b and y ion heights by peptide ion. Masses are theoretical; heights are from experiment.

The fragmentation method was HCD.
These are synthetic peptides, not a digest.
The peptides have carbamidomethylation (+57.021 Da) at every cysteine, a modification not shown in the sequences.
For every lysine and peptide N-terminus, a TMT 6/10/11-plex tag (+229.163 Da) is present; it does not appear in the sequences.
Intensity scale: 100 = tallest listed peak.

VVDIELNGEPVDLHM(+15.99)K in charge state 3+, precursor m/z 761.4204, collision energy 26
329.2386 27 b1
330.6887 27 y3++
376.2757 36 y1
387.2307 27 y4++
444.7442 18 y5++
523.3112 27 y2
542.8047 100 y7++
635.8368 9 y9++
656.4180 18 b4
660.3701 27 y3
749.4003 18 y11++
773.4541 9 y4
785.4606 55 b5
880.4750 18 b14++
888.4811 18 y5
898.5447 27 b6
977.5113 18 y15++
1012.5876 9 b7
1069.6091 9 b8
1084.6022 36 y7
1198.6517 64 b9

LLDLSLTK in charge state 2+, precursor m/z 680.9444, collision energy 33
343.2543 34 b1
376.2757 100 y1
456.3383 22 b2
477.3234 16 y2
571.3653 61 b3
590.4075 11 y3
677.4395 25 y4
684.4493 16 b4
771.4814 11 b5
790.5236 44 y5
884.5654 9 b6
905.5505 21 y6
985.6131 26 b7
1018.6346 23 y7

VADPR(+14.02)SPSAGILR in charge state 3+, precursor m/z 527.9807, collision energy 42
175.1190 27 y1
288.2030 2 y2
329.2386 16 b1
357.2189 2 y7++
400.2757 16 b2
401.2871 3 y3
458.3085 2 y4
485.7932 1 y9++
515.3027 100 b3
529.3456 2 y5
534.3196 93 y10++
591.3275 1 b10++
616.3777 4 y6
713.4304 13 y7
800.4625 13 y8

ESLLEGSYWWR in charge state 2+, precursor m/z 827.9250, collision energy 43
175.1190 100 y1
359.2128 69 b1
361.1983 19 y2
446.2448 81 b2
547.2776 11 y3
559.3289 75 b3
672.4130 57 b4
710.3409 8 y4
797.3729 4 y5
801.4556 30 b5
854.3944 32 y6
858.4770 29 b6
945.5090 34 b7
983.4370 7 y7
1096.5210 8 y8
1108.5724 7 b8
1209.6051 4 y9
1296.6372 8 y10
1480.7310 4 b10